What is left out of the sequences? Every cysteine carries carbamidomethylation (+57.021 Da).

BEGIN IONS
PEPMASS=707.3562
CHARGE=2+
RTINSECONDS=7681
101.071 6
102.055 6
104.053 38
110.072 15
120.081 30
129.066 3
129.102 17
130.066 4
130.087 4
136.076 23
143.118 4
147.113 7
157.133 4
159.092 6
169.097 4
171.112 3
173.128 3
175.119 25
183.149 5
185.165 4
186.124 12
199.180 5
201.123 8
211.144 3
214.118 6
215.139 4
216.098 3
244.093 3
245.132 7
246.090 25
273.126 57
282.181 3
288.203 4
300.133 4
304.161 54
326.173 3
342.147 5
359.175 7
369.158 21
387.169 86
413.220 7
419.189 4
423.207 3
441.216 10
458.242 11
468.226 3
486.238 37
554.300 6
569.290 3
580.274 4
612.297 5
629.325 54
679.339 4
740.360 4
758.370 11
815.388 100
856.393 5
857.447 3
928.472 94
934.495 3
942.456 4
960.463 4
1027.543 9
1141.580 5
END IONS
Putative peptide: (+27.99)-IMNVIGEPIDER
Probability: 0.85
Modifications: formylation on the N-terminus
Elemental formula: C60H100N16O21S
Theoretical neutral mass: 1412.6970 Da
Matched intensity: 76%
Cleavages seen: 9 of 11
Residues whose order the peaks leave open: I1-M2, P8-I9
Identified fragments:
* 102.055 = Imm-E
* 104.053 = Imm-M
* 143.118 = int. IG-CO
* 171.112 = int. IG
* 175.119 = y1
* 183.149 = int. PI-CO
* 186.124 = int. NV-CO
* 211.144 = int. PI
* 214.118 = int. NV
* 245.132 = a2
* 246.090 = int. MN
* 273.126 = b2
* 304.161 = y2
* 326.173 = int. PID
* 359.175 = a3
* 369.158 = b3-H2O
* 387.169 = b3
* 419.189 = y3
* 458.242 = a4
* 468.226 = b4-H2O
* 486.238 = b4
* 612.297 = y5-NH3
* 629.325 = y5
* 740.360 = y6-H2O
* 758.370 = y6
* 815.388 = y7
* 928.472 = y8
* 1027.543 = y9
* 1141.580 = y10

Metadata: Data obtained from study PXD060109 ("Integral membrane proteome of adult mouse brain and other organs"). This one is from Mus musculus. Sample conditions: genotype: wild type; material: skeletal muscle; extract: integral membrane fraction (carbonate-extracted); time: adult. Enzyme used for proteolysis: trypsin.